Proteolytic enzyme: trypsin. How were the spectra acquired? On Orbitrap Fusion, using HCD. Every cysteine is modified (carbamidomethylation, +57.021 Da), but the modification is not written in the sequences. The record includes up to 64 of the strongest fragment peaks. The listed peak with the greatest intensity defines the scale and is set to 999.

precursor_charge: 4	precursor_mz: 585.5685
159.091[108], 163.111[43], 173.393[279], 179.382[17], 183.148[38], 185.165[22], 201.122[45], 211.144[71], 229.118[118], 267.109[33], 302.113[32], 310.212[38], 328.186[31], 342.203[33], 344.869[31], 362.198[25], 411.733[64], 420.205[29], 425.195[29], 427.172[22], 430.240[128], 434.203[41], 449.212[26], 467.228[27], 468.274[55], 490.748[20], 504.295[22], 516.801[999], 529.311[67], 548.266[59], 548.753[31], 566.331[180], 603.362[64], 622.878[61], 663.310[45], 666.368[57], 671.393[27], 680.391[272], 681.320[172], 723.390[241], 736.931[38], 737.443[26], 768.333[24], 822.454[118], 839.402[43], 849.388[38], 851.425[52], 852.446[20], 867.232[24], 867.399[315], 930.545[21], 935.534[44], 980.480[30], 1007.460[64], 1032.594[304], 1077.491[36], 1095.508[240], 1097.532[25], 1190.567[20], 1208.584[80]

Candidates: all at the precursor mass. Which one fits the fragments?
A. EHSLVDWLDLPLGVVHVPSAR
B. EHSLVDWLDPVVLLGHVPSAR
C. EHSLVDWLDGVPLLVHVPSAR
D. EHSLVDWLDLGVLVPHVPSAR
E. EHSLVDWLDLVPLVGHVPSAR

E, that is, EHSLVDWLDLVPLVGHVPSAR. Matches (b and y ions) = 17 for A, 17 for B, 15 for C, 17 for D and 25 for E.

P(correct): 0.99
Identified fragments:
y4 430.240
y5 529.311
y6 666.368
y7 723.390
y7^2+ 362.198
y8 822.454
y8^2+ 411.733
y9 935.534
y9^2+ 468.274
y10 1032.594
y10^2+ 516.801
y10^3+ 344.869
y11^2+ 566.331
y12^2+ 622.878
y13^2+ 680.391
y14^2+ 736.931
b2 267.109
b4 467.228
b6 681.320
b7 867.399
b7^2+ 434.203
b8 980.480
b8^2+ 490.748
b9 1095.508
b10 1208.584
b4-H2O 449.212
b6-H2O 663.310
b7-H2O 849.388
b7-H2O^2+ 425.195
b9-H2O 1077.491
a7 839.402
int. PL-CO 183.148
int. SL 201.122
int. PL 211.144
int. LD 229.118
int. DW 302.113
int. LVP 310.212
int. LVD 328.186
int. LDL 342.203
int. PLVGH 504.295
int. PLVGHV 603.362
immonium W 159.091